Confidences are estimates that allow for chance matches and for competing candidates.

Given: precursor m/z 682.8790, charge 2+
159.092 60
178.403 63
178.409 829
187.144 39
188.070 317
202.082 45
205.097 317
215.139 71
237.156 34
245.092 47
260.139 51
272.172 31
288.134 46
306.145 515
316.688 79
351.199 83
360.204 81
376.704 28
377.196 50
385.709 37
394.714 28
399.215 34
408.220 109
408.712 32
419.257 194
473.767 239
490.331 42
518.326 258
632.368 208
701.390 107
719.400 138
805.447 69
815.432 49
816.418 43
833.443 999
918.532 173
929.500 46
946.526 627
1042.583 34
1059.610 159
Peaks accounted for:
- 159.092: immonium W
- 187.144: int(IT-CO)
- 202.082: int(NS)
- 205.097: y1
- 215.139: int(IT)
- 288.134: y2-H2O
- 306.145: y2
- 419.257: b1
- 490.331: a2
- 518.326: b2
- 632.368: b3
- 701.390: b4-H2O
- 719.400: b4
- 805.447: a5
- 815.432: b5-H2O
- 816.418: b5-NH3
- 833.443: b5
- 918.532: a6
- 929.500: b6-NH3
- 946.526: b6
- 1042.583: b7-NH3
- 1059.610: b7
Candidates, best first:
1) [TMTpro]-NVNSNLITW: 99%
Mods: a TMTpro tag on the N-terminus
Formula: C55[13C]7H98N14[15N]2O18
Matched intensity: 66%
Bond coverage: 8 of 8
Protein: Pachytene checkpoint protein 2 homolog (TRIP13, Q15645)
Protein positions: 163-171
Measured neutral mass: 1363.743 Da

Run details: Sampled organism(s): Homo sapiens. The sample: strain: HCT116; material: cell lysate; extract: soluble fraction after 48-58 °C heat gradient; multiplexed treatments: water control, O-acetyl-ADP-ribose, ADP-ribose, nicotinamide, NAD, AMP (1 mM each). The protease here was trypsin. The instrument was Orbitrap Fusion Lumos, and the fragmentation method was HCD.